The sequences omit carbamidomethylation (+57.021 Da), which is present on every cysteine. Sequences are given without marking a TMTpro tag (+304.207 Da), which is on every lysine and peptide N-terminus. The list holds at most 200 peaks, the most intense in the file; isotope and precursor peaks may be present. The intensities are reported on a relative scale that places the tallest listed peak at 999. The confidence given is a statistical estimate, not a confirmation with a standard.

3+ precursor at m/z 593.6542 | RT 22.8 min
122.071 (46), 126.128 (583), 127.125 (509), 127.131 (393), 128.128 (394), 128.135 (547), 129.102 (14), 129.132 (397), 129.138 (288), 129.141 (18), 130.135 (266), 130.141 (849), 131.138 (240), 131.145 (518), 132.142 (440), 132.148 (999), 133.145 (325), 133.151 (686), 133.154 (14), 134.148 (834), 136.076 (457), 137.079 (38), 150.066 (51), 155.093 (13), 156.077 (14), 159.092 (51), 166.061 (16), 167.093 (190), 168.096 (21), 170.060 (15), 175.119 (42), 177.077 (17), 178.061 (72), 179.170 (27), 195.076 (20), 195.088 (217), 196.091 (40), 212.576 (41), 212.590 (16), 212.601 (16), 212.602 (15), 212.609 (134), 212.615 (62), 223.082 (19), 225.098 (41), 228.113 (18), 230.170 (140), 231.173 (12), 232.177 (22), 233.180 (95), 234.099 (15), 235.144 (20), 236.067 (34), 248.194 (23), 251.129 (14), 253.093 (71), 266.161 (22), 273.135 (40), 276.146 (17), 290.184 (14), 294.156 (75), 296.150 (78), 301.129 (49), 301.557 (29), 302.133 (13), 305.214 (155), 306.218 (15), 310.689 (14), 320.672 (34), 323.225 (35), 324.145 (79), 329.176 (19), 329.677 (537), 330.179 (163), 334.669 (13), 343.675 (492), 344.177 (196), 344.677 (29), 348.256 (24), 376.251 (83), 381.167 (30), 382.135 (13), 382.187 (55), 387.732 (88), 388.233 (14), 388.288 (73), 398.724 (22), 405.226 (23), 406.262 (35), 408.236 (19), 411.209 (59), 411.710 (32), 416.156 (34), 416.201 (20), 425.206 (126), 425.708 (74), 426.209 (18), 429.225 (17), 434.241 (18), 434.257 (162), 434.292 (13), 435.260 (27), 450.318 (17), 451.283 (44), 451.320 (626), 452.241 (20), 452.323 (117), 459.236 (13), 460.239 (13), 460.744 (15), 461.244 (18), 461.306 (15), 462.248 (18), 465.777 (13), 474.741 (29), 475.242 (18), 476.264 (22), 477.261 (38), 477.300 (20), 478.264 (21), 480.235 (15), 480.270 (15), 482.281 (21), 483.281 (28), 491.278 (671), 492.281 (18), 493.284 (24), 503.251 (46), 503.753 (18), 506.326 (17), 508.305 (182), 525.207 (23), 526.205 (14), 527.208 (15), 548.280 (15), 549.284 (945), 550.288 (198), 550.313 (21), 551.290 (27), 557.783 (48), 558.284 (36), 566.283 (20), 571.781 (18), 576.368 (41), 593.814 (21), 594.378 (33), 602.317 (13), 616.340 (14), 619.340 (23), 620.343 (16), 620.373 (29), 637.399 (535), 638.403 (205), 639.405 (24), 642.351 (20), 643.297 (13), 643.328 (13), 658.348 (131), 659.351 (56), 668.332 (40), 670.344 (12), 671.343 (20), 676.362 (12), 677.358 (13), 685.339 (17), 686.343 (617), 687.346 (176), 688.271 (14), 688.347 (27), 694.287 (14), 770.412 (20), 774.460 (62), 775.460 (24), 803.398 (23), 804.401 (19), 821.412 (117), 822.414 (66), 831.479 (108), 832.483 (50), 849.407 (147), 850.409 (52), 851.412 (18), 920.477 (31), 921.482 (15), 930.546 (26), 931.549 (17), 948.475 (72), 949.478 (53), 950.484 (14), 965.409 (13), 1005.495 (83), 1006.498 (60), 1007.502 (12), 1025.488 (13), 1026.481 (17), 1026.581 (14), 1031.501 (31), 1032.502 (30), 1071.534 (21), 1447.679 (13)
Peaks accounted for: 132.148: tag reporter, 549.284: b2, 130.141: tag reporter, 134.148: tag reporter, 133.151: tag reporter, 451.320: y1, 686.343: b3, 126.128: tag reporter, 128.135: tag reporter, 637.399: y2, 131.145: tag reporter, 127.125: tag reporter, 343.675: b3 2+, 136.076: imm. Y, 132.142: tag reporter, 129.132: tag reporter, 128.128: tag reporter, 127.131: tag reporter, 133.145: tag reporter, 129.138: tag reporter, 130.135: tag reporter, 131.138: tag reporter, 195.088: internal GH, 638.403: y2 iso1, 550.288: b2 iso1, 344.177: b3 2+ iso1, 167.093: internal GH-CO, 687.346: b3 iso1, 434.257: b1, 305.214: cleaved tag, 849.407: b4, 658.348: a3, 425.206: b4 2+, 452.323: y1 iso1, 821.412: a4, 831.479: y4, 387.732: y3 2+, 1005.495: b6, 324.145: internal HW, 296.150: internal HW-CO, 294.156: internal VGH, 425.708: b4 2+ iso1, 948.475: b5, 253.093: internal DH, 822.414: a4 iso1, 774.460: y3, 1006.498: b6 iso1, 659.351: a3 iso1, 949.478: b5 iso1, 850.409: b4 iso1, 159.092: imm. W, 832.483: y4 iso1, 301.129: internal HY, 503.251: b6 2+, 225.098: internal DH-CO, 273.135: internal HY-CO, 668.332: b3-H2O, 196.091: internal GH iso1, 137.079: imm. Y iso1, 406.262: a1, 416.156: internal DHY, 920.477: a5, 381.167: internal GHW, 620.373: y2-NH3, 344.677: b3 2+ iso2, 474.741: b5 2+, 435.260: b1 iso1, 688.347: b3 iso2, 551.290: b2 iso2, 930.546: y5, 775.460: y3 iso1, 639.405: y2 iso2, 168.096: internal GH-CO iso1, 416.201: b4-H2O 2+, 426.209: b4 2+ iso2, 571.781: b7 2+, 503.753: b6 2+ iso1, 851.412: b4 iso2, 129.141: tag reporter, 475.242: b5 2+ iso1, 931.549: y5 iso1, 480.235: internal VGHW, 306.218: cleaved tag iso1, 921.482: a5 iso1, 950.484: b5 iso2, 388.233: y3 2+ iso1, 133.154: tag reporter, 310.689: y2-NH3 2+, 302.133: internal HY iso1, 334.669: b3-H2O 2+, 465.777: y5 2+, 434.292: y1-NH3, 1007.502: b6 iso2
Call: EDHYVGHWK
Match probability: 99%
Mods: only the fixed ones; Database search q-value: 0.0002; Source protein: Alsin (Als2, P0C5Y8); Neutral mass: 1777.941 Da; Order not fixed by the main ion series: none

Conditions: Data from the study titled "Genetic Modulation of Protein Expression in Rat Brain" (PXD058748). The sample derives from Rattus norvegicus. Sample conditions: material: whole brain. Enzymatic digestion was performed using trypsin. MS/MS on Orbitrap Fusion, fragmentation by HCD.